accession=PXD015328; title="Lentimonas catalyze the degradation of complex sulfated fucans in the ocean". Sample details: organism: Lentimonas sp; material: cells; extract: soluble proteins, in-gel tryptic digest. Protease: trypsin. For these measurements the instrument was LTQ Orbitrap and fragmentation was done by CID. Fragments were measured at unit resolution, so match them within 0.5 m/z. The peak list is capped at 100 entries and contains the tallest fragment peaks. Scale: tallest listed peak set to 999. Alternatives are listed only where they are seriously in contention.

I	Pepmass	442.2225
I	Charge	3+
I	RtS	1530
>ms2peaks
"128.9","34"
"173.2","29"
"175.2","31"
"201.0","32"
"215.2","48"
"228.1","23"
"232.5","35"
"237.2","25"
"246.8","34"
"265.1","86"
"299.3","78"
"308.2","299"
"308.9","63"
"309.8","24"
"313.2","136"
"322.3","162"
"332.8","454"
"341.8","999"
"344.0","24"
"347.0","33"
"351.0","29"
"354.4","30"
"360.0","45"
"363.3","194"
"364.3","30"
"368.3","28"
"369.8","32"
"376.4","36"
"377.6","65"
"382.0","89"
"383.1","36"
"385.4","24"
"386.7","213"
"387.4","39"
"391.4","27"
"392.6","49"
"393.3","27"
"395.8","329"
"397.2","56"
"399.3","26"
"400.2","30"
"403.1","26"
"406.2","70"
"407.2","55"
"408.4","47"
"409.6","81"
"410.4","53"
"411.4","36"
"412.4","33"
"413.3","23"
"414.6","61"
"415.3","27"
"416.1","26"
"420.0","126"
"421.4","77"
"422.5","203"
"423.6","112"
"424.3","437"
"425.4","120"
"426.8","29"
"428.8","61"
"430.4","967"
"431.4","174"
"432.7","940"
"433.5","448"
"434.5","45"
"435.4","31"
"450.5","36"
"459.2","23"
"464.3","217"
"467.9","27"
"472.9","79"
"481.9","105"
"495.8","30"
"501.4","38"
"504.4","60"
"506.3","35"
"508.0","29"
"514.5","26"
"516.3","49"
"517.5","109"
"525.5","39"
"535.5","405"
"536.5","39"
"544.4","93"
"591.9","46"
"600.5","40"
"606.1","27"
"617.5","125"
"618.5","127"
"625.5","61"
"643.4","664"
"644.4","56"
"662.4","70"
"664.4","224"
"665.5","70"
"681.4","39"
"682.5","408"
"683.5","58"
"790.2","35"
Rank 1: AAKGDTVM[+15.9949]ATSTR, confident
Modified residues: oxidation on M8
Elemental formula: C52H93N17O21S
Monoisotopic mass: 1323.6453 Da
Share of listed intensity explained: 40%
Precursor neutral mass: 1323.646 Da
Annotated peaks: 175.2 = y1 +R | 363.3 = y3 +ST | 464.3 = y4 +T | 535.5 = y5 +A | 682.5 = y6 +M[+15.9949] | 341.8 = y6^2 | 544.4 = b6 | 643.4 = b7 +V | 322.3 = b7^2 | 395.8 = b8^2 +M[+15.9949] | 481.9 = b10^2 +AT | 664.4 = y6-18 | 618.5 = y12-18^2 | 313.2 = b7-18^2 | 386.7 = b8-18^2 | 422.5 = b9-18^2 | 364.3 = y3+i | 536.5 = y5+i | 644.4 = b7+i | 665.5 = y6-18+i | 683.5 = y6+i